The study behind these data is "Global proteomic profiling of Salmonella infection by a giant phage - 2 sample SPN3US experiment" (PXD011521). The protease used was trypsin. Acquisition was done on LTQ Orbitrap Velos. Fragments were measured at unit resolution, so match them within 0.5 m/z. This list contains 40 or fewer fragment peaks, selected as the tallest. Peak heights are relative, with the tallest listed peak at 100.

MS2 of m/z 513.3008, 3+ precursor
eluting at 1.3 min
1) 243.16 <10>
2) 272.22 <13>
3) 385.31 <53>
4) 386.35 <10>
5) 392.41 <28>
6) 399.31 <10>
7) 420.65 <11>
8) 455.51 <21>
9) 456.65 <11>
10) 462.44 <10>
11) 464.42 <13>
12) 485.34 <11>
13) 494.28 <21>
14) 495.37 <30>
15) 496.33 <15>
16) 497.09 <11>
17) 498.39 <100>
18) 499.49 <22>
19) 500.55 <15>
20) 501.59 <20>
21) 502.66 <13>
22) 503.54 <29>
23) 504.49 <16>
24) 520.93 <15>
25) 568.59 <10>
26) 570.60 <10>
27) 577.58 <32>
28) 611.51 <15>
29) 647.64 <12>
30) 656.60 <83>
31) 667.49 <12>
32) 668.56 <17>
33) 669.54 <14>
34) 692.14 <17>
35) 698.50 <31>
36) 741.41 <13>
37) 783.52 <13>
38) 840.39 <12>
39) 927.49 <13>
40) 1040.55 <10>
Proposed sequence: (ac)-LAGDDKVVSLIIPR
Match confidence: 0.85
Not ruled out: none close
Elemental formula: C69H120N18O21 | Theoretical neutral mass: 1536.8875 Da | Share of listed intensity explained: 60% | Bonds covered: 9 of 13 | Observed mass: 1536.881 Da | Order not fixed by the main ion series: G3-D4, D5-V7, P13-R14
Explained peaks:
1) 243.16 <10> unknown
2) 272.22 <13> y(2)
3) 385.31 <53> y(3)
4) 386.35 <10> y(3) M+1
5) 392.41 <28> unknown
6) 399.31 <10> b(4) or y(7)++
7) 420.65 <11> b(8)++
8) 455.51 <21> unknown
9) 456.65 <11> unknown
10) 462.44 <10> unknown
11) 464.42 <13> b(9)++
12) 485.34 <11> unknown
13) 494.28 <21> unknown
14) 495.37 <30> unknown
15) 496.33 <15> unknown
16) 497.09 <11> unknown
17) 498.39 <100> y(4)
18) 499.49 <22> y(4) M+1
19) 500.55 <15> unknown
20) 501.59 <20> unknown
21) 502.66 <13> unknown
22) 503.54 <29> unknown
23) 504.49 <16> unknown
24) 520.93 <15> b(10)++
25) 568.59 <10> b(11)-H2O++
26) 570.60 <10> y(10)++
27) 577.58 <32> b(11)++
28) 611.51 <15> y(5)
29) 647.64 <12> unknown
30) 656.60 <83> y(12)++
31) 667.49 <12> unknown
32) 668.56 <17> unknown
33) 669.54 <14> unknown
34) 692.14 <17> y(13)++
35) 698.50 <31> y(6)
36) 741.41 <13> b(7)
37) 783.52 <13> unknown
38) 840.39 <12> b(8)
39) 927.49 <13> b(9)
40) 1040.55 <10> b(10)